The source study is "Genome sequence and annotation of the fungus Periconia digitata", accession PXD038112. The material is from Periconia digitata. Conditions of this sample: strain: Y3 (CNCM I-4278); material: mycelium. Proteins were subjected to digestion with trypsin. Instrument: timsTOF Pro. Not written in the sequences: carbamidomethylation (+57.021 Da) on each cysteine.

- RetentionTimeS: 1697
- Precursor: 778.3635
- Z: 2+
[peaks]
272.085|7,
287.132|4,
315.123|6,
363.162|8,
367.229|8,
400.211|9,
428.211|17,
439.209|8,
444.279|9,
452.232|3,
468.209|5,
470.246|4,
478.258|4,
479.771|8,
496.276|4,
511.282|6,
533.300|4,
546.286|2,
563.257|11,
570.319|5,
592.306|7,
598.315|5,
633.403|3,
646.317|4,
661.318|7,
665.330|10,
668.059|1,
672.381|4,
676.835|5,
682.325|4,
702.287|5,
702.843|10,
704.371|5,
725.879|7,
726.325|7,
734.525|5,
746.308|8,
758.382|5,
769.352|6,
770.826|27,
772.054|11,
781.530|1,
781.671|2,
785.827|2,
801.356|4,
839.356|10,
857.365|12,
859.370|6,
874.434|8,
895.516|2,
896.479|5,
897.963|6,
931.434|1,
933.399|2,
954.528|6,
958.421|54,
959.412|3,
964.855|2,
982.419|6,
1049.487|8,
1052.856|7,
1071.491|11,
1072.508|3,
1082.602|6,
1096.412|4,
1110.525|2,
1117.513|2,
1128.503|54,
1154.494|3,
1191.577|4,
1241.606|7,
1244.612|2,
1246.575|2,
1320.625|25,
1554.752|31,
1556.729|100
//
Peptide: ADQLGLTMTDAEYK (99%)
PTMs: none; Error: -7.1 ppm; Intensity explained: 32%; Cleavages seen: 8 of 13; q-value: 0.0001; Taxon: Periconia digitata; Neutral mass: 1554.712 Da
Annotated peaks: y10 1128.50 | y8 958.42 | b4 428.21 | y7 857.37 | y9 1071.49 | y7-18 839.36 | y3 439.21 | y6 726.33 | y11 1241.61 | parent-18^2 769.35 | b3 315.12 | a6 570.32 | b6 598.32 | b5-17 468.21 | b7-17 682.33 | a3 287.13 | b11 1117.51 | b9 931.43